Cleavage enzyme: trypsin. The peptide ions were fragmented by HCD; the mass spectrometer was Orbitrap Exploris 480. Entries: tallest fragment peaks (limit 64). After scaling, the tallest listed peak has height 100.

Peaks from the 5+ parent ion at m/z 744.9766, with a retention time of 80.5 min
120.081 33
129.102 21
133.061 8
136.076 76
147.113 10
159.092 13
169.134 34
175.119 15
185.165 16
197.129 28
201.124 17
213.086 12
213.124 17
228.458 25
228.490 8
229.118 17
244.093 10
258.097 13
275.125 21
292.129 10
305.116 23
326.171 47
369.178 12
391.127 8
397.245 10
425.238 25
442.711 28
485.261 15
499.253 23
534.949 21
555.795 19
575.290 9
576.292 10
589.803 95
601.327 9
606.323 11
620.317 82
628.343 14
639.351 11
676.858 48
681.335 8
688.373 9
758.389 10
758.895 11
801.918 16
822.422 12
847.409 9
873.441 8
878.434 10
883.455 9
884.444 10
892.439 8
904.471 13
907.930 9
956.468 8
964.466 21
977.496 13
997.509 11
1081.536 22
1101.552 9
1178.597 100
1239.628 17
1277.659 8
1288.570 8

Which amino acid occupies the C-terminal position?
Lysine (K).

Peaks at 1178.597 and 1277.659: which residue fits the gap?
The difference is 99.062, which corresponds to valine (V), residue mass 99.068.

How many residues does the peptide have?
Residue count: 33.

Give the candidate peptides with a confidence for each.
HHPLHDFILELYQTGSTEPVEVPPELCHGIQGK
Confidence: 99%

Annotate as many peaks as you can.
120.081 imm(F)
129.102 y1-H2O
136.076 imm(Y)
147.113 y1
169.134 internal PV-CO
197.129 internal PV
201.124 internal VE-CO
229.118 internal VE
275.125 b2
292.129 internal YQ
326.171 internal EPV
369.178 b6 2+
425.238 internal PVEV
442.711 b7 2+
485.261 b4
499.253 b8 2+
534.949 y15 3+
555.795 b9 2+
589.803 y11 2+
620.317 b10 2+
639.351 y6
676.858 b11 2+
758.389 b12 2+
758.895 b12 2+ 13C
801.918 y15 2+
822.422 b13 2+
997.509 b8
1081.536 y10
1178.597 y11
1239.628 b10
1277.659 y12

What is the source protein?
5'-3' exoribonuclease 2 (XRN2, Q9H0D6), residues 689 to 721.

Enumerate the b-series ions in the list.
b2, b4, b6, b7, b8, b9, b10, b11, b12 and b13.

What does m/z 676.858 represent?
The ion at m/z 676.858 is b11 2+, corresponding to the first 11 residues (HHPLHDFILEL), charge 2+.